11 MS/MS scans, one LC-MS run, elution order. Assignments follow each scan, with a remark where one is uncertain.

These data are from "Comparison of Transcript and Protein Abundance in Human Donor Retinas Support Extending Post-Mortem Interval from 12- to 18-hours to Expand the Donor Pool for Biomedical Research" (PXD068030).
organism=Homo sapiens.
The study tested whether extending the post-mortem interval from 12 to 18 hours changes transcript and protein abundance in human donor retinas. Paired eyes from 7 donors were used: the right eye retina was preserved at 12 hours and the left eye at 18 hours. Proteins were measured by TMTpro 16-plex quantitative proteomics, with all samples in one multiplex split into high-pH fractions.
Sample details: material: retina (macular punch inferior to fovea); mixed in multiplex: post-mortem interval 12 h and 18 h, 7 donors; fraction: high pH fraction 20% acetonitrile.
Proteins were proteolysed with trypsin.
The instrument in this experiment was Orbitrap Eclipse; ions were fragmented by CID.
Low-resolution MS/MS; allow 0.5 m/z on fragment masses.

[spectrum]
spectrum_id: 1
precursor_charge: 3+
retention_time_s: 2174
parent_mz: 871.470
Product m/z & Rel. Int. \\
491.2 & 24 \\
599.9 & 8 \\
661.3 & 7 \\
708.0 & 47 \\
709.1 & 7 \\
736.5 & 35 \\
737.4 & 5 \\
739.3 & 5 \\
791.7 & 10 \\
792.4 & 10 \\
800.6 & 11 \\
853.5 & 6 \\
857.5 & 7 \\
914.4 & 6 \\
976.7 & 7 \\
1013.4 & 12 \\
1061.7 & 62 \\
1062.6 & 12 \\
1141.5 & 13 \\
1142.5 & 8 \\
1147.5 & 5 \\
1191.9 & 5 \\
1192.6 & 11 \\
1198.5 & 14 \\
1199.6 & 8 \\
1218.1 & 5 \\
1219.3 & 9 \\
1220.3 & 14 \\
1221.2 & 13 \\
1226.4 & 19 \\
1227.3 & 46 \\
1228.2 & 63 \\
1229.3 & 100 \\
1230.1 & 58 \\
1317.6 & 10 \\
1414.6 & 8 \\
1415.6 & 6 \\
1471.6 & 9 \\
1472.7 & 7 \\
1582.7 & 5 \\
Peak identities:
y8: 1147.5
y10 +P[Oxidation]G: 1317.6
y11 +P: 1414.6
y11(2+): 708.0
y12 +G: 1471.6
y12(2+): 736.5
y13(2+) +Q: 800.6
y17(2+): 976.7
y19(2+) +P[Oxidation]G: 1061.7
b2 +[TMTpro]-GE: 491.2
b4 +P[Oxidation]G: 661.3
b6 +PV: 857.5
b7 +G: 914.4
b8 +V: 1013.4
b9 +Q: 1141.5
b10 +G: 1198.5
b10(2+): 599.9
b20(2+): 1219.3
y13-NH3: 1582.7
y13-NH3(2+) or y13-H2O(2+): 791.7
b9 13C: 1142.5
b10 13C: 1199.6
y11 13C: 1415.6
y12 13C: 1472.7
Top candidate: [TMTpro]-GEP[Oxidation]GPVGVQGPP[Oxidation]GPAGEEGK[TMTpro]R (unlikely)
Measured neutral mass: 2611.388 Da

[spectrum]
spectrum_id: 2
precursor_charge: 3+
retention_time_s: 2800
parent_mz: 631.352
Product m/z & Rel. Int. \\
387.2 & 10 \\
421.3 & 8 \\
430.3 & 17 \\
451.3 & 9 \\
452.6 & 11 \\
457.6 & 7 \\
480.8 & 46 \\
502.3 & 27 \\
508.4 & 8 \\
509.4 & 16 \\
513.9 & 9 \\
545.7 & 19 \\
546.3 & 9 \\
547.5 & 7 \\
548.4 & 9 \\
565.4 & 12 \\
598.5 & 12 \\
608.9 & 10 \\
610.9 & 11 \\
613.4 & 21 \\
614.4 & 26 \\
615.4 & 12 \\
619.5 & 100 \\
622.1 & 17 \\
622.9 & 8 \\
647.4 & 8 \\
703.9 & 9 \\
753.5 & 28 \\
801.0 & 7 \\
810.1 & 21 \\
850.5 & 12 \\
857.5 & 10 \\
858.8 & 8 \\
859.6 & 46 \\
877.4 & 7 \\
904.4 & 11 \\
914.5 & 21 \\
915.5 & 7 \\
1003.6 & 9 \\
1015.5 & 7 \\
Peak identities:
y3 +LVR: 387.2
y5 +QV: 614.4
y7 +N[Deamidated]Q: 857.5
y8 +G: 914.5
y8(2+): 457.6
y9 +T: 1015.5
y9(2+): 508.4
b5: 877.4
b10(2+): 703.9
b11(2+) +V: 753.5
b12(2+) +L: 810.1
b13(2+) +V: 859.6
b7-H2O(2+): 509.4
b12-H2O(2+): 801.0
b13-H2O(2+): 850.5
a3: 647.4
y5 13C: 615.4
y8 13C: 915.5
Top candidate: [TMTpro]-EIQTTTGN[Deamidated]QQVLVR (possible); alternatively [TMTpro]-EIQTTTGNQ[Deamidated]QVLVR (unlikely); alternatively [TMTpro]-EIQTTTGNQQ[Deamidated]VLVR (unlikely)
These differ only in where the modification sits.
Measured neutral mass: 1891.034 Da

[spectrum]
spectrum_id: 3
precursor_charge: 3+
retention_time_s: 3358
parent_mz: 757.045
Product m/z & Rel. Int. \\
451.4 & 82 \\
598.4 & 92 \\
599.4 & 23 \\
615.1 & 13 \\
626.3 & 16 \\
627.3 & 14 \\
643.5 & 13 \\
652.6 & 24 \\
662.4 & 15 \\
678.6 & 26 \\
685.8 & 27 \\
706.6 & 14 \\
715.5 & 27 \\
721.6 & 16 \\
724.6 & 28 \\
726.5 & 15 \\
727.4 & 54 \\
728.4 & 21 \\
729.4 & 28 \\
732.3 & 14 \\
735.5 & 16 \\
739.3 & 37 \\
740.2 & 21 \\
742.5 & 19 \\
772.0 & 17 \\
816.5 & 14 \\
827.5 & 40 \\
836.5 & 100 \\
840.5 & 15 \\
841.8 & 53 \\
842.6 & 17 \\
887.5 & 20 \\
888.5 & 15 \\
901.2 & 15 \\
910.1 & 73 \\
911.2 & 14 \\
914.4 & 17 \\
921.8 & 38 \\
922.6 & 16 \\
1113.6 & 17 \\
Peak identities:
y1 +K[TMTpro]: 451.4
y2 +F: 598.4
y3 +E: 727.4
y4 +L: 840.5
y8(2+): 678.6
b8: 914.4
b12(2+): 715.5
b13(2+) +L: 772.0
b14(2+) +E: 836.5
b15(2+) +F: 910.1
b11-H2O(2+): 626.3
b7 or b14-H2O(2+): 827.5
y2 13C: 599.4
y3 13C: 728.4
Top candidate: IIHQDGYSPEEC[Carbamidomethyl]LEFK[TMTpro] (probable)
PTMs: carbamidomethylation on C12 and a TMTpro tag on K16; Calculated monoisotopic mass: 2268.1057 Da; Intensity explained: 53%; Bond coverage: 5 of 15; Measured neutral mass: 2268.113 Da; Residues whose order the peaks leave open: I1-S8, P9-C12

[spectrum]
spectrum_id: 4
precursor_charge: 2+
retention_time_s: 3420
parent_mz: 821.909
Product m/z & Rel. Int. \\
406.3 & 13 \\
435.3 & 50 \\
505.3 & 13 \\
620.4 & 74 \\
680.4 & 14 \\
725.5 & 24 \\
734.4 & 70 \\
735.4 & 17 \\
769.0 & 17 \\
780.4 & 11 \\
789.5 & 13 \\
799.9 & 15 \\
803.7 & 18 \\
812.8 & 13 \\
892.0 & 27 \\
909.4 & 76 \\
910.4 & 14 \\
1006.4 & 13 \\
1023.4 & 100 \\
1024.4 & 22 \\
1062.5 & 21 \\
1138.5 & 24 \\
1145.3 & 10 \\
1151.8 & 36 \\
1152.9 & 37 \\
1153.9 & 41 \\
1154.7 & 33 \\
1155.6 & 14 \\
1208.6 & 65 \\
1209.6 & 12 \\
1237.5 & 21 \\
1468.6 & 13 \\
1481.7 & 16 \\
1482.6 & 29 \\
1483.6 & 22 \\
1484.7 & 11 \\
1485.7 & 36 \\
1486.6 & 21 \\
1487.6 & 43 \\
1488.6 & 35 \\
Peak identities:
y3 +LFR: 435.3
y6 +PSD: 734.4
y8 +C[Carbamidomethyl]E: 1023.4
y9 +D: 1138.5
y10 +V: 1237.5
b1 +[TMTpro]-T: 406.3
b2 +V: 505.3
b3 +D: 620.4
b4 +C[Carbamidomethyl]: 780.4
b5 +E: 909.4
b6 +P: 1006.4
b8 +SD: 1208.6
b10 +LF: 1468.6
precursor-H2O(2+): 812.8
y6 13C: 735.4
b5 13C: 910.4
y8 13C: 1024.4
b8 13C: 1209.6
Top candidate: [TMTpro]-TVDC[Carbamidomethyl]EPSDLFR (confident)
PTMs: a TMTpro tag on the N-terminus and carbamidomethylation on C4; Calculated monoisotopic mass: 1641.7993 Da; Intensity explained: 54%; Bond coverage: 8 of 10; Measured neutral mass: 1641.803 Da; Residues whose order the peaks leave open: S7-D8, L9-F10

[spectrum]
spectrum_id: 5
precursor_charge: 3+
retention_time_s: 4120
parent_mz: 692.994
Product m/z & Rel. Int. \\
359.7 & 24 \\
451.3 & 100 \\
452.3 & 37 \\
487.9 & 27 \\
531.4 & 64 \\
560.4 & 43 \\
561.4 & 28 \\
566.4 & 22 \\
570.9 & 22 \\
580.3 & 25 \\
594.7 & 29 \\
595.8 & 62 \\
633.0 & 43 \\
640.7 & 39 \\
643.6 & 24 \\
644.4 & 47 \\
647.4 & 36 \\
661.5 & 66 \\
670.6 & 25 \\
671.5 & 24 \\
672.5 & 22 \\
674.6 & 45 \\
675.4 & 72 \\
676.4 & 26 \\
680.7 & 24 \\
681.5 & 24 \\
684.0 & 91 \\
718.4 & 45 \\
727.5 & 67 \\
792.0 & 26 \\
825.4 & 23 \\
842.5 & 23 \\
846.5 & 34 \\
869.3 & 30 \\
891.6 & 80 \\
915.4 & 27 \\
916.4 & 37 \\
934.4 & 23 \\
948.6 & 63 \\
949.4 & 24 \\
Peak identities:
y7: 869.3
b3 +[TMTpro]-DNL: 647.4
b4 +A: 718.4
b5 +Q: 846.5
b7(2+) +QS: 531.4
b10(2+) +FNM: 727.5
b11(2+) +E: 792.0
b13(2+) +QA: 891.6
b14(2+) +N: 948.6
Top candidate: [TMTpro]-DNLAQQSFNMEQANY (probable)
PTMs: a TMTpro tag on the N-terminus; Calculated monoisotopic mass: 2075.9543 Da; Intensity explained: 28%; Bond coverage: 9 of 14; Measured neutral mass: 2075.960 Da; Residues whose order the peaks leave open: D1-L3, Q6-S7, N9-M10, Q12-A13

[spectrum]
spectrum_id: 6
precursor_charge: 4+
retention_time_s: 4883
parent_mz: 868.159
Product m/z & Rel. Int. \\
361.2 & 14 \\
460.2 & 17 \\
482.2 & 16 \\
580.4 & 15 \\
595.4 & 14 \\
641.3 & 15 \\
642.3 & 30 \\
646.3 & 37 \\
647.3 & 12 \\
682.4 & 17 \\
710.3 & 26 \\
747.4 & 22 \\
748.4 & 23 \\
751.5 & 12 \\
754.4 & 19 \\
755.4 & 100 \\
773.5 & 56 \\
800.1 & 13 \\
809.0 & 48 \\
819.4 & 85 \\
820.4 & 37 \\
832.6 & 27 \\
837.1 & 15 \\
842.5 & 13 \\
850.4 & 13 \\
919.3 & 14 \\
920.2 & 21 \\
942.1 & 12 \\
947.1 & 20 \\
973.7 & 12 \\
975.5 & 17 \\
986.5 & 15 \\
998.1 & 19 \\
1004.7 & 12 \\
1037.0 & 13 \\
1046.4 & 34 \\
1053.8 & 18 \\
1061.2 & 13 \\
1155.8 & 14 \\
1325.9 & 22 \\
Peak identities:
y3 +GER: 361.2
y4 +V: 460.2
y5 +W: 646.3
y6 +T: 747.4
y8 +DL: 975.5
y9 +A: 1046.4
y19(2+): 973.7
y20(2+) +C[Carbamidomethyl]: 1053.8
y22(2+) +GF: 1155.8
y25(2+) +PNE: 1325.9
b4: 748.4
b5 +A: 819.4
b8(2+) +PNE: 580.4
b10(2+) +GF: 682.4
b15(2+): 919.3
y7-H2O: 842.5
y5 13C: 647.3
b5 13C: 820.4
Top candidate: [TMTpro]-DPC[Carbamidomethyl]AAPNEGFC[Carbamidomethyl]SAGVQTEAGVADLTWVGER isolated at M+1 (unlikely)
Measured neutral mass: 3468.607 Da (M+1 peak)

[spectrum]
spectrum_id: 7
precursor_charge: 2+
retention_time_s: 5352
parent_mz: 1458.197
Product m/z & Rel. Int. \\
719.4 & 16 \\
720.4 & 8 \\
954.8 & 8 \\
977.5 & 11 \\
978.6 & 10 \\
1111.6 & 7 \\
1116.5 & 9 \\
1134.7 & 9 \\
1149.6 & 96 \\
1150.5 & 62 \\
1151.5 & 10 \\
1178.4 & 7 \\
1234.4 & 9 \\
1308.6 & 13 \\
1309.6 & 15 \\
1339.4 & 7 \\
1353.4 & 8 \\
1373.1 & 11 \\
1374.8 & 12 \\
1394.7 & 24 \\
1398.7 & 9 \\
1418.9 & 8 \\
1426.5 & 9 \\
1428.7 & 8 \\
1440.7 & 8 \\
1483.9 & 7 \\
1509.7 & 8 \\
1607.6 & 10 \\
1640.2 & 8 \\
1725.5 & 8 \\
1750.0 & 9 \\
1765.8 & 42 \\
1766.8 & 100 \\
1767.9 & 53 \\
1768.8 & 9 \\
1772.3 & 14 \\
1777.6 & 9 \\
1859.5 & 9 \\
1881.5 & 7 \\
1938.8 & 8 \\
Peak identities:
y9: 1134.7
y11 +SS: 1308.6
y15: 1765.8
b3 +[TMTpro]-WID: 719.4
b5 +EE: 977.5
b7 +GD: 1149.6
y9-H2O: 1116.5
b3 13C: 720.4
b7 13C: 1150.5
Top candidate: [TMTpro]-WIDEEGDPC[Carbamidomethyl]TVSSQLELEEAFR isolated at M+1 (possible)
Measured neutral mass: 2914.379 Da (M+1 peak)

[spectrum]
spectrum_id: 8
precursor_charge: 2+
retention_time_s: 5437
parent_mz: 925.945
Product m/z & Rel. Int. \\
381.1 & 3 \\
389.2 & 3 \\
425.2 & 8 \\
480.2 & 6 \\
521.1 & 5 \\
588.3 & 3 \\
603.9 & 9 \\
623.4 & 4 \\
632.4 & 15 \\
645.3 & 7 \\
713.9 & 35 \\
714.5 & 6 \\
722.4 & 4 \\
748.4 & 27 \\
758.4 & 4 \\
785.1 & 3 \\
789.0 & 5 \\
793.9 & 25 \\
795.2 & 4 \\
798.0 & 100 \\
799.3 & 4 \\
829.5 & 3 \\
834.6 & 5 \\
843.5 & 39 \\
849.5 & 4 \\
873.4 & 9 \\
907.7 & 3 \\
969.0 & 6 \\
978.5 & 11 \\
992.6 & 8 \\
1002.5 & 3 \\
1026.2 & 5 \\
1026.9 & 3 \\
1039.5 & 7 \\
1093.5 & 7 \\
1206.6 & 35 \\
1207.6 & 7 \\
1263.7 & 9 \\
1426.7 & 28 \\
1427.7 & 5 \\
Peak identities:
y3 +C[Carbamidomethyl]VF: 425.2
y4 +Y: 588.3
y5 +G: 645.3
y6 +L: 758.4
y7 +D: 873.4
y8 +E: 1002.5
b5: 849.5
b6 +E: 978.5
b7 +D: 1093.5
b8 +L: 1206.6
b9 +G: 1263.7
b10 +Y: 1426.7
b8 13C: 1207.6
Top candidate: [TMTpro]-TDSQLEDLGYC[Carbamidomethyl]VF (confident)
PTMs: a TMTpro tag on the N-terminus and carbamidomethylation on C11; Calculated monoisotopic mass: 1849.8729 Da; Intensity explained: 29%; Bond coverage: 6 of 12; Measured neutral mass: 1849.875 Da; Residues whose order the peaks leave open: T1-L5, C11-F13

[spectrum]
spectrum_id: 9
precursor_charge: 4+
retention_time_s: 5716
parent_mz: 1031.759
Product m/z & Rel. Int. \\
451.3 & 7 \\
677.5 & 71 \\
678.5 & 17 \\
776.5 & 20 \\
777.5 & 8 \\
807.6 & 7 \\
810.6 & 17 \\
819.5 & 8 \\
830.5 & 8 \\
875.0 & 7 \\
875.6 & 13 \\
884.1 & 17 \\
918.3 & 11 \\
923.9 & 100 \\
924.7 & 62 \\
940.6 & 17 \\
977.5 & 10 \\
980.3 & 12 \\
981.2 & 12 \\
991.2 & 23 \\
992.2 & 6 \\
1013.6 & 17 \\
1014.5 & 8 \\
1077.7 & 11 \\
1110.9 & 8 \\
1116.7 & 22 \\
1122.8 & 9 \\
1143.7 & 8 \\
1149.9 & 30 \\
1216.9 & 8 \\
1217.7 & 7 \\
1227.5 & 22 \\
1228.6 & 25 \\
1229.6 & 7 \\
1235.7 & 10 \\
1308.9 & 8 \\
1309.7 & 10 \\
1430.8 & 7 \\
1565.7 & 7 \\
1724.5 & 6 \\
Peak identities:
y1 +K[TMTpro]: 451.3
y3 +PE: 677.5
y4 +V: 776.5
y5 +V: 875.6
y18(2+): 1122.8
b6: 977.5
b12(2+): 819.5
b14(2+) +EI: 940.6
b15(2+) +T: 991.2
b19(2+): 1235.7
b23(2+): 1430.8
b13(2+) or y14-H2O(2+): 884.1
y3 13C: 678.5
Top candidate: [TMTpro]-NQDDSLTETDTLEITDQDMFGDASTSLVVPEK[TMTpro] isolated at M+1 (probable)
PTMs: a TMTpro tag on the N-terminus and a TMTpro tag on K32; Calculated monoisotopic mass: 4121.9971 Da; Intensity explained: 34%; Bond coverage: 10 of 31; Measured neutral mass: 4123.007 Da (M+1 peak); Residues whose order the peaks leave open: N1-L6, T7-L12, E13-I14, D16-M19, F20-A23, S24-L27, P30-E31

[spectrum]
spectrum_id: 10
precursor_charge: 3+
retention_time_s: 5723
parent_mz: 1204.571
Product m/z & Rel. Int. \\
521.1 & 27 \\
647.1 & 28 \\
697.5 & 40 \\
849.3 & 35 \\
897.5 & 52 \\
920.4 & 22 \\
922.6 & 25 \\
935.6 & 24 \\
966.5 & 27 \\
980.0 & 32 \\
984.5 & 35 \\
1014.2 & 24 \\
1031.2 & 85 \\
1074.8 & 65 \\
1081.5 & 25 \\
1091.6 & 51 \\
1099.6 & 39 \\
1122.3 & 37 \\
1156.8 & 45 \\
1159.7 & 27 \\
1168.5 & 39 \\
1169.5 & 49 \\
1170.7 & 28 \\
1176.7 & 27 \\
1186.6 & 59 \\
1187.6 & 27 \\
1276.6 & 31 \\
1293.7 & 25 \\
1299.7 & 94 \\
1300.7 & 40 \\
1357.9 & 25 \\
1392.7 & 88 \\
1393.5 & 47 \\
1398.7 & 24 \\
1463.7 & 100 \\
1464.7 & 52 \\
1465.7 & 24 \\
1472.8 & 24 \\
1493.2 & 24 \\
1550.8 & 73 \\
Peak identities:
y7: 897.5
y8 +S: 984.5
y9 +D: 1099.6
y11 +SL: 1299.7
y12 +V: 1398.7
y18(2+): 1031.2
y19(2+) +S: 1074.8
y21(2+) +VA: 1159.7
b10: 1293.7
b11 +V: 1392.7
b12 +A: 1463.7
b13 +S: 1550.8
b20(2+): 1156.8
b24(2+): 1357.9
y8-H2O: 966.5
y9-H2O: 1081.5
y11 13C: 1300.7
b11 13C: 1393.5
b12 13C: 1464.7
Top candidate: [TMTpro]-EEMAAEAGEAVASPMDDGFVSLDSPSYVLYR isolated at M+1 (probable)
PTMs: a TMTpro tag on the N-terminus; Calculated monoisotopic mass: 3609.6816 Da; Intensity explained: 59%; Bond coverage: 9 of 30; Measured neutral mass: 3610.691 Da (M+1 peak); Residues whose order the peaks leave open: E1-A10, P14-F19, S21-L22, P25-R31

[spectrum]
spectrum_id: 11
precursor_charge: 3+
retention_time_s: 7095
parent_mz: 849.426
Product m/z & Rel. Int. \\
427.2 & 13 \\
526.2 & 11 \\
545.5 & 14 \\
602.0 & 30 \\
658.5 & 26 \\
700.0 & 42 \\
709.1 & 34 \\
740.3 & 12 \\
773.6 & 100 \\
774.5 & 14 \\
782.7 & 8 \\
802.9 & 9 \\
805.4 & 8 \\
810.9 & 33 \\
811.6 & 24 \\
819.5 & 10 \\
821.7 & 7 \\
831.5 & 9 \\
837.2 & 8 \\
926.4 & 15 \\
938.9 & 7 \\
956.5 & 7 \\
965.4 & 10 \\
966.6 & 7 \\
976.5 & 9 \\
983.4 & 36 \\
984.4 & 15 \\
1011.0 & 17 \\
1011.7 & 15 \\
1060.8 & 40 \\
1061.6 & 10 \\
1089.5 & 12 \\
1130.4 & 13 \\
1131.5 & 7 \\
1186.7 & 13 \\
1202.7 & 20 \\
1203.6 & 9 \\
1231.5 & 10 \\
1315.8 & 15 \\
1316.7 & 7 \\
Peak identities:
y3 +C[Trioxidation]TR: 427.2
y4 +V: 526.2
y6 +DV: 740.3
y8 +AD: 926.4
y9 +G: 983.4
y10 +F: 1130.4
y11 +T: 1231.5
b6: 976.5
b7 +L: 1089.5
b7(2+): 545.5
b8 +I: 1202.7
b8(2+): 602.0
b9 +L: 1315.8
b9(2+): 658.5
b10(2+) +T: 709.1
b11(2+) +F: 782.7
b12(2+) +G: 810.9
b16(2+): 1011.0
b17(2+) +V: 1060.8
b19(2+) +C[Trioxidation]T: 1186.7
b10-H2O(2+): 700.0
b11-H2O(2+): 773.6
y9-H2O or y17(2+): 965.4
y9 13C: 984.4
y10 13C: 1131.5
b8 13C: 1203.6
b9 13C: 1316.7
Top candidate: [TMTpro]-ELANDELILTFGADDVVC[Trioxidation]TR (probable)
PTMs: a TMTpro tag on the N-terminus and trioxidation on C18; Calculated monoisotopic mass: 2545.2542 Da; Intensity explained: 81%; Bond coverage: 11 of 19; Measured neutral mass: 2545.256 Da; Residues whose order the peaks leave open: E1-E6, A13-D14, D15-V16, C18-T19